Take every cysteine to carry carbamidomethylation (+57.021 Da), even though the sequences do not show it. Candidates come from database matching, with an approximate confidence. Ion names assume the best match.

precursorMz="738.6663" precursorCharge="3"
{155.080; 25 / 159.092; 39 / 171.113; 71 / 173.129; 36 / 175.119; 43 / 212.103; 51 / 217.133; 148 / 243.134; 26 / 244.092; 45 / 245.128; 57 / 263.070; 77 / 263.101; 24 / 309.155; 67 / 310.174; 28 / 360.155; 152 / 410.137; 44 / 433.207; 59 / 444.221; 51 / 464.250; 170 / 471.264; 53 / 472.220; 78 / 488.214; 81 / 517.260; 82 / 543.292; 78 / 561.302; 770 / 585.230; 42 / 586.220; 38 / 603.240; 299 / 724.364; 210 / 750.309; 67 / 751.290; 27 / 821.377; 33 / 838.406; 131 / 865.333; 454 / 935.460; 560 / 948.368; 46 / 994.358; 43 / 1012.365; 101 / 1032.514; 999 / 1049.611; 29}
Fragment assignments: 310.174 -> y2 +YK, 464.250 -> y4 +PG, 561.302 -> y5 +P, 724.364 -> y6 +Y, 838.406 -> y7 +N, 935.460 -> y8 +P, 1032.514 -> y9 +P, 171.113 -> b2 +GI, 821.377 -> y7-NH3, 155.080 -> internal PG, 212.103 -> internal PN, 217.133 -> internal PF-CO, 244.092 -> internal DQ, 245.128 -> internal PF, 263.070 -> internal DM[+15.9949], 263.101 -> internal FD, 309.155 -> internal PPN, 360.155 -> internal PFD, 410.137 -> internal FDM[+15.9949], 472.220 -> internal PPNY, 488.214 -> internal PFDQ, 603.240 -> internal PFDQD, 750.309 -> internal PFDQDF
Suggested sequence: GIPFDQDFDM[+15.9949]PPNYPPGYK
Confidence: 90%
PTMs: oxidation on M10 | Share of listed intensity explained: 77%

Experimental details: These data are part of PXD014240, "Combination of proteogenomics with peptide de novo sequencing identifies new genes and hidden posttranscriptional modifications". Sample source (organism): Sordaria macrospora. Sample details: strain: R19027 (wild type); genotype: wild type; genome: PRJNA391581; material: mycelium; time: 7 days; medium: BMM liquid medium; method: trypsin digestion, pH 8. Proteolytic enzyme: trypsin.